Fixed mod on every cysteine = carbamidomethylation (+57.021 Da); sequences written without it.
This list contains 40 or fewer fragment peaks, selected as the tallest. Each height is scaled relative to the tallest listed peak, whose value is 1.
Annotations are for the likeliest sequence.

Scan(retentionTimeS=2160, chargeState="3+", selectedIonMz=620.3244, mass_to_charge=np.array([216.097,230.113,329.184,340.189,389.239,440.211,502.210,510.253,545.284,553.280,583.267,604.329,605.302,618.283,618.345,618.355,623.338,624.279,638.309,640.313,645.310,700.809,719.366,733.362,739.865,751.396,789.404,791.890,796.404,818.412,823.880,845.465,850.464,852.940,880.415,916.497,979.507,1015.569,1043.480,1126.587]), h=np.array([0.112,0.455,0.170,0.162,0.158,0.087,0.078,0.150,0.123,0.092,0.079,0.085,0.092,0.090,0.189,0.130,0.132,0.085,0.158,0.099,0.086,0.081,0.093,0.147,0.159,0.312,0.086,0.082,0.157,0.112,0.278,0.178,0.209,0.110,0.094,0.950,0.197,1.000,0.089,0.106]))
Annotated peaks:
mz,ion
604.329,y5
719.366,y6
739.865,y12^2+
796.404,y13^2+
852.940,y14^2+
733.362,b13-H2O^2+
Leading candidate: GPIIFTGYYKDEVQTK 0.90
PTMs: none | Formula: C87H131N19O26 | Calculated monoisotopic mass: 1857.9513 Da | Error: +0.1 ppm | Cleavages seen: 5 of 15 | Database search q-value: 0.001 | Species: Arabidopsis thaliana

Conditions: The biological source of the sample is Arabidopsis thaliana. Recorded for this sample: extract: IgG bead affinity purification, in-gel tryptic digest. Enzyme used for proteolysis: trypsin. Spectra were acquired on maXis.